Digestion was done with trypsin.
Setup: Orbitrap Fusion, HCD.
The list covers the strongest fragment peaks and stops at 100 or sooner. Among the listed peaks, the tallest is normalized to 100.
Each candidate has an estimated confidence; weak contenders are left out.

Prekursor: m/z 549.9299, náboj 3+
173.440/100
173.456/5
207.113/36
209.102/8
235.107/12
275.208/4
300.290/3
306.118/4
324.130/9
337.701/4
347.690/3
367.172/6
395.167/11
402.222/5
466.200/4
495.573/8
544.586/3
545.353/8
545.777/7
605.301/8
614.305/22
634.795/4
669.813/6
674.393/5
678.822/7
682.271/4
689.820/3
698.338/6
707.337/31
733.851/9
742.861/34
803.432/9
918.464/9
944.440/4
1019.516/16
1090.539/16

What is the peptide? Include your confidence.
1) YAGEHATDEENRKK (0.99)

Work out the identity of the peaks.
275.208 = y2, 545.353 = y4, 674.393 = y5, 337.701 = y5 2+, 803.432 = y6, 402.222 = y6 2+, 918.464 = y7, 1019.516 = y8, 1090.539 = y9, 545.777 = y9 2+, 614.305 = y10 2+, 678.822 = y11 2+, 707.337 = y12 2+, 742.861 = y13 2+, 495.573 = y13 3+, 235.107 = b2, 605.301 = y10-H2O 2+, 669.813 = y11-H2O 2+, 698.338 = y12-H2O 2+, 733.851 = y13-H2O 2+, 207.113 = a2, 209.102 = internal HA, 306.118 = internal GEH-H2O, 324.130 = internal GEH, 395.167 = internal AGEH